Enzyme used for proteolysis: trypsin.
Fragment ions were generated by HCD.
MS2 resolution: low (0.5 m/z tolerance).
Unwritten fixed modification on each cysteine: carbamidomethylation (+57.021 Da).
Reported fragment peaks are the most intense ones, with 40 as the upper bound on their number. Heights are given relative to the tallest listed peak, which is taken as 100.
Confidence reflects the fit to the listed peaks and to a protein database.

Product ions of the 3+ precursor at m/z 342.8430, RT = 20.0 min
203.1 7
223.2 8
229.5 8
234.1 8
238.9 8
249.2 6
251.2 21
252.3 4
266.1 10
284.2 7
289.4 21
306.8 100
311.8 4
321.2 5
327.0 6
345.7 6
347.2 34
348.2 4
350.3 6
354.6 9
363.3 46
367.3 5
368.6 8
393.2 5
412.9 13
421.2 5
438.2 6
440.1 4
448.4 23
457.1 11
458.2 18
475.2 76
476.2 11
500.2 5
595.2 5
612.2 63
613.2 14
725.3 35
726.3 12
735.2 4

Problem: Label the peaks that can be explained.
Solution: y3+ +GDR (347.2), y4+ +Q (475.2), y5+ +H (612.2), y5++ (306.8), y6+ +L (725.3), y6++ (363.3), y7++ +V (412.9), y8++ +A (448.4), b2+ +MA (203.1), y4-H2O+ (457.1), y4-NH3+ (458.2), y5-NH3+ (595.2), b3-H2O+ (284.2), y6-NH3++ or y6-H2O++ (354.6), y4+ isotope (476.2), y5+ isotope (613.2), y6+ isotope (726.3)

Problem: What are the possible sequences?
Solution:
* MAVLHQGDR - high

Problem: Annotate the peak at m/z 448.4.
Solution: For m/z 448.4, the assignment is y8++: the last 8 residues (AVLHQGDR), charge 2+.

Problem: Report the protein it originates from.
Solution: Alkanesulfonate monooxygenase (ssuD, P40402), residues 271 to 279.

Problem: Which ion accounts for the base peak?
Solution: m/z 306.8 represents y5++, namely the last 5 residues (HQGDR), charge 2+.